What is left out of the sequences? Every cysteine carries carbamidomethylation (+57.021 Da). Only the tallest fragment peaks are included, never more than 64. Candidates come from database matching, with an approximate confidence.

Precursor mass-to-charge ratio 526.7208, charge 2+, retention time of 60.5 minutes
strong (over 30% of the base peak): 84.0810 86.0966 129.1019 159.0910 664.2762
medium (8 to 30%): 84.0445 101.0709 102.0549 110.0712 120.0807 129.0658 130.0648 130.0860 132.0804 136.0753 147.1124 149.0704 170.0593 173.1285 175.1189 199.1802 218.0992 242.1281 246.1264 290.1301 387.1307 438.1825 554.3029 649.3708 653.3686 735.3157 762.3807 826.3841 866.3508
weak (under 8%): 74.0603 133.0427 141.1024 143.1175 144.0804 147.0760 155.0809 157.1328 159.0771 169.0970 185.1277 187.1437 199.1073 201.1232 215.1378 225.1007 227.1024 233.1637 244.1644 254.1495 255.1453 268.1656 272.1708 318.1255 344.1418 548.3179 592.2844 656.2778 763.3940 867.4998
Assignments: 147.1124 (y1); 438.1825 (y3); 664.2762 (y5); 735.3157 (y6); 866.3508 (y7); 318.1255 (b2); 129.1019 (y1-H2O); 130.0860 (y1-NH3); 290.1301 (a2); 387.1307 (int PEC); 84.0445 (imm(E-H2O)); 84.0810 (imm(K-NH3)); 102.0549 (imm(E)); 133.0427 (imm(C(cam))); 159.0910 (imm(W))
Putative peptide: WMAPECMK
Reliability: 99%
Molecular formula: C45H69N11O12S3
Precursor error: -1.8 ppm
Bonds covered: 5 of 7
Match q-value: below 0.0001
Precursor neutral mass: 1051.427 Da
Stretches of unproven order: P4-E5, C6-M7

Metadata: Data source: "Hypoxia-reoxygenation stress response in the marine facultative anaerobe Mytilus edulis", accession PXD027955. Organism of origin: Mytilus edulis. The sample: material: digestive gland mitochondria; extract: phosphoprotein enrichment; treatment: hypoxia-reoxygenation (10 min anoxia, 15 min reoxygenation). Digestion of the proteins employed trypsin. Which instrument? Q Exactive.